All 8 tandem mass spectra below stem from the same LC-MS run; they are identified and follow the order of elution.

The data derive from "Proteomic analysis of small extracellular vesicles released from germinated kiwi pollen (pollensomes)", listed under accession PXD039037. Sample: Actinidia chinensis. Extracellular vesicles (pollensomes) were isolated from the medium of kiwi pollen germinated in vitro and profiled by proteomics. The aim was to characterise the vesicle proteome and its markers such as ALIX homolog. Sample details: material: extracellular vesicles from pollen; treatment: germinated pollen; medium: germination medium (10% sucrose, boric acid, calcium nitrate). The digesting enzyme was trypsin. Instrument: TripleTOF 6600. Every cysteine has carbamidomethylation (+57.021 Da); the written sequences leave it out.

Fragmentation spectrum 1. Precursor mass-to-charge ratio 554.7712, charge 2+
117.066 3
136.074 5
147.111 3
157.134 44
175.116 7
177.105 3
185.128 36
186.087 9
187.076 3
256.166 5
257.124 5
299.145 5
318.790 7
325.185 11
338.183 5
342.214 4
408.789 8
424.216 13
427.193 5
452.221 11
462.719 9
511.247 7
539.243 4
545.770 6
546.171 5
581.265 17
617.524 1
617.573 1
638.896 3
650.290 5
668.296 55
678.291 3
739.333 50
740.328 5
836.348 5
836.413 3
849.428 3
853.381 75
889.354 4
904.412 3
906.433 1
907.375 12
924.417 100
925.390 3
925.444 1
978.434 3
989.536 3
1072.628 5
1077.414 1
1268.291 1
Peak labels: 175.116 = y_1; 338.183 = y_2; 452.221 = y_3; 581.265 = y_4; 668.296 = y_5; 739.333 = y_6; 853.381 = y_7; 427.193 = y_7^2; 924.417 = y_8; 462.719 = y_8^2; 185.128 = b_2; 256.166 = b_3; 650.290 = y_5-H2O; 836.348 = y_7-NH3; 907.375 = y_8-NH3; 424.216 = b_5-NH3; 511.247 = b_6-NH3; 157.134 = a_2; 545.770 = precursor-H2O^2; 186.087 = internal-AN; 257.124 = internal-ANA; 136.074 = Imm-Y
Leading candidate: ALANASENYR (confidence 0.99)
Calculated monoisotopic mass: 1107.5309 Da; Error: -2.7 ppm; Explained intensity: 83%; Cleavages seen: 8 of 9; Measured neutral mass: 1107.528 Da

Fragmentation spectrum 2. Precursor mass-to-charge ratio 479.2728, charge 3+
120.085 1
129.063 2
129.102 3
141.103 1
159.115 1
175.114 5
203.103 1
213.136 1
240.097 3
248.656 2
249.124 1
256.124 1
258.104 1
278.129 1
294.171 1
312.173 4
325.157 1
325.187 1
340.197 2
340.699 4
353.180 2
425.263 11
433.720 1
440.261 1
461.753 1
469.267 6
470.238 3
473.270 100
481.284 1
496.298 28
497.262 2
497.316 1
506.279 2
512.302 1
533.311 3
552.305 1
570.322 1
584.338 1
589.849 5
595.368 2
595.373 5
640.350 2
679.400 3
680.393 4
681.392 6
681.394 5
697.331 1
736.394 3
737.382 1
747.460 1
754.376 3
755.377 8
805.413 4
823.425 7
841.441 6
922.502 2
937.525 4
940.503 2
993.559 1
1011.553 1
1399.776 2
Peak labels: 312.173 = y_2; 425.263 = y_3; 213.136 = y_3^2; 496.298 = y_4; 248.656 = y_4^2; 595.368 = y_5; 937.525 = y_9; 469.267 = y_9^2; 533.311 = y_10^2; 589.849 = y_11^2; 258.104 = b_2; 841.441 = b_8; 940.503 = b_9; 1011.553 = b_10; 506.279 = b_10^2; 240.097 = b_2-H2O; 353.180 = b_3-H2O; 481.284 = b_4-H2O; 736.394 = b_7-H2O; 737.382 = b_7-NH3; 823.425 = b_8-H2O; 922.502 = b_9-H2O; 461.753 = b_9-H2O^2; 473.270 = precursor-H2O^3
Leading candidate: EQLKPSASVALHR (confidence 0.99)
Calculated monoisotopic mass: 1434.7943 Da; Error: +1.6 ppm; Explained intensity: 71%; Cleavages seen: 7 of 12; Measured neutral mass: 1434.797 Da

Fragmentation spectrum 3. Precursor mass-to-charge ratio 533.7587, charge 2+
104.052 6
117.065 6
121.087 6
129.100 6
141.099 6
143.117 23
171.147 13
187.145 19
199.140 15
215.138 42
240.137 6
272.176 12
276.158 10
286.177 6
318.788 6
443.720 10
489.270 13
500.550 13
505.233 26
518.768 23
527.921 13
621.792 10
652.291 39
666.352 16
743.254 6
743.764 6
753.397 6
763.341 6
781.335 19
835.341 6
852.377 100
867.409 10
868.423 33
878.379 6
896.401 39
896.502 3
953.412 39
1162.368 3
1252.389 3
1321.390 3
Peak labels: 276.158 = y_2; 505.233 = y_5; 652.291 = y_6; 781.335 = y_7; 852.377 = y_8; 953.412 = y_9; 215.138 = b_2; 286.177 = b_3; 763.341 = y_7-H2O; 835.341 = y_8-NH3; 187.145 = a_2
Leading candidate: LTAEFGGDEK (confidence 0.99)
Calculated monoisotopic mass: 1065.4979 Da; Error: +4.7 ppm; Explained intensity: 49%; Cleavages seen: 6 of 9; Measured neutral mass: 1065.503 Da

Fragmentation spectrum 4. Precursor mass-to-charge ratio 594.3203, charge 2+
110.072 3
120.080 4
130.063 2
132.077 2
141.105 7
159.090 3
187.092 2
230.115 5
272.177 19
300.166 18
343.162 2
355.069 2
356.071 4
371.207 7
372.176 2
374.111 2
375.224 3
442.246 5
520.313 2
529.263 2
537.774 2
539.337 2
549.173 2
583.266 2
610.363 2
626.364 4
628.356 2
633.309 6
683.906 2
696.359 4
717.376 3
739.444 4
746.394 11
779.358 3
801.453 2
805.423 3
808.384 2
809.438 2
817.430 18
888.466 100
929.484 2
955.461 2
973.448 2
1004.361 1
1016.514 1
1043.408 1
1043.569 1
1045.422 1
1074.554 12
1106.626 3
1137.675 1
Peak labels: 375.224 = y_3; 633.309 = y_5; 746.394 = y_6; 817.430 = y_7; 888.466 = y_8; 1074.554 = y_9; 537.774 = y_9^2; 300.166 = b_2; 371.207 = b_3; 442.246 = b_4; 529.263 = y_9-NH3^2; 272.177 = a_2; 372.176 = internal-LEE; 159.090 = Imm-W
Leading candidate: LWAALEELDK (confidence 0.99)
Calculated monoisotopic mass: 1186.6234 Da; Error: +2.2 ppm; Explained intensity: 70%; Cleavages seen: 6 of 9; Measured neutral mass: 1186.626 Da

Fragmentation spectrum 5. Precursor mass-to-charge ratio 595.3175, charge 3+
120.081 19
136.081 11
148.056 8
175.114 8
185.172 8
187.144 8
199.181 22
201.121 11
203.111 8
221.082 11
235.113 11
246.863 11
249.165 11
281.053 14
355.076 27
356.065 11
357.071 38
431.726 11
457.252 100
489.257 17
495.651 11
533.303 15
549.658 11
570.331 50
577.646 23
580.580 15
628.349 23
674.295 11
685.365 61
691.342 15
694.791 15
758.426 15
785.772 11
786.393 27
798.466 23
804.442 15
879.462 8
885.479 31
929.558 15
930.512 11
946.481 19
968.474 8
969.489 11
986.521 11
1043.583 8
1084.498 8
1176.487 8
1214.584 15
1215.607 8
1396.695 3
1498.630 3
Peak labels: 457.252 = y_4; 570.331 = y_5; 685.365 = y_6; 885.479 = y_8; 786.393 = b_7; 986.521 = b_9; 199.181 = a_2
Leading candidate: IIDTIDDLSLDIPNAR (confidence 0.90)
Calculated monoisotopic mass: 1782.9363 Da; Error: -3.2 ppm; Explained intensity: 34%; Cleavages seen: 6 of 15; Measured neutral mass: 1782.931 Da

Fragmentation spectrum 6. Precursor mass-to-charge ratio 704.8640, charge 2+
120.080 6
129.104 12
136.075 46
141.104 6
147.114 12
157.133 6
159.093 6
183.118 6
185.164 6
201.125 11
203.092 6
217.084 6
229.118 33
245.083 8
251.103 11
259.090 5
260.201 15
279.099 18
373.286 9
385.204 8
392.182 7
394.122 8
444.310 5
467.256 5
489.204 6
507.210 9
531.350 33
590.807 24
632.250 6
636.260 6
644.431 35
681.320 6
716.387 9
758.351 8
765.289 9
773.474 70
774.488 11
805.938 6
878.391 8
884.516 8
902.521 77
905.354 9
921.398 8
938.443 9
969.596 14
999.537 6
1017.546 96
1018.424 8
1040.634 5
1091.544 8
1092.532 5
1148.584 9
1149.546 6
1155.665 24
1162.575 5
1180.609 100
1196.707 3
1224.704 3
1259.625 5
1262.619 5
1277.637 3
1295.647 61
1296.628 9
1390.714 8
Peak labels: 147.114 = y_1; 260.201 = y_2; 373.286 = y_3; 444.310 = y_4; 531.350 = y_5; 644.431 = y_6; 773.474 = y_7; 902.521 = y_8; 1017.546 = y_9; 1180.609 = y_10; 590.807 = y_10^2; 1295.647 = y_11; 229.118 = b_2; 392.182 = b_3; 507.210 = b_4; 636.260 = b_5; 765.289 = b_6; 878.391 = b_7; 1149.546 = b_10; 1262.619 = b_11; 129.104 = y_1-H2O; 884.516 = y_8-H2O; 999.537 = y_9-H2O; 1277.637 = y_11-H2O; 489.204 = b_4-H2O; 1018.424 = b_9-H2O; 201.125 = a_2; 251.103 = internal-DY-CO; 279.099 = internal-DY; 394.122 = internal-DYD; 136.075 = Imm-Y
Leading candidate: LDYDEEISAILK (confidence 0.99)
Calculated monoisotopic mass: 1407.7133 Da; Error: +0.1 ppm; Explained intensity: 76%; Cleavages seen: 11 of 11; Measured neutral mass: 1407.713 Da

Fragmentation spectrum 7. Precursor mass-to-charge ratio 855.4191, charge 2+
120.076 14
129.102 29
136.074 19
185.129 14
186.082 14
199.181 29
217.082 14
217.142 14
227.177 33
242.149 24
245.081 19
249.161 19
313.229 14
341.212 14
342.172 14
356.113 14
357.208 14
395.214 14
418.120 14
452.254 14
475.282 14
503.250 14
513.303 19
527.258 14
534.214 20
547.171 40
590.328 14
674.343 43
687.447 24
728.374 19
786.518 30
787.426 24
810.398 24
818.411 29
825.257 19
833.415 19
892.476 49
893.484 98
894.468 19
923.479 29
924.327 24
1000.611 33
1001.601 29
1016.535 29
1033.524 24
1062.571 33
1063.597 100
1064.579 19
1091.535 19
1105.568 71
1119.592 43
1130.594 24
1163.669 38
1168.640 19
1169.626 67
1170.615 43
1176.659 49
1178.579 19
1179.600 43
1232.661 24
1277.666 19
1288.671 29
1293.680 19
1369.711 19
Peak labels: 475.282 = y_5; 687.447 = y_7; 786.518 = y_8; 1000.611 = y_10; 1163.669 = y_11; 418.120 = b_3; 547.171 = b_4; 825.257 = b_6; 924.327 = b_7; 129.102 = y_1-H2O; 136.074 = Imm-Y
Leading candidate: [+42.0106]-MDEEYDVVVLGTGLK (confidence 0.90)
Calculated monoisotopic mass: 1708.8230 Da; Error: +0.4 ppm; Explained intensity: 16%; Cleavages seen: 7 of 14; Measured neutral mass: 1708.824 Da

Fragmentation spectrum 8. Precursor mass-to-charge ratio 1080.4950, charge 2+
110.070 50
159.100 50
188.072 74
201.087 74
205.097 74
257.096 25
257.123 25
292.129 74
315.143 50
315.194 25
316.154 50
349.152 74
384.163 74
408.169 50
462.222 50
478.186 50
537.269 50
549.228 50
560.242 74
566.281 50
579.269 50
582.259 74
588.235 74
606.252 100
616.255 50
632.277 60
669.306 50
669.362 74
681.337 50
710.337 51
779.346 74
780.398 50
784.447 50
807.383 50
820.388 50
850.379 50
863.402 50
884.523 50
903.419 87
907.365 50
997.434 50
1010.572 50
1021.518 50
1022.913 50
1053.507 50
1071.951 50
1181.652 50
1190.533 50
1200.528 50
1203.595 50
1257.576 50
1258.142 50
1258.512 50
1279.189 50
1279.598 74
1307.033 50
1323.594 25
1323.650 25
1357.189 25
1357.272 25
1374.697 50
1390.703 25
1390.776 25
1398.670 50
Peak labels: 205.097 = y_1; 292.129 = y_2; 349.152 = y_3; 478.186 = y_4; 549.228 = y_5; 606.252 = y_6; 903.419 = y_9; 710.337 = b_5; 1257.576 = b_10; 588.235 = y_6-H2O; 779.346 = b_6-H2O; 850.379 = b_7-H2O
Leading candidate: TFWQFSAFQNPTVGAEGSW (confidence 0.90)
Calculated monoisotopic mass: 2158.9749 Da; Error: +0.3 ppm; Explained intensity: 24%; Cleavages seen: 8 of 18; Measured neutral mass: 2158.975 Da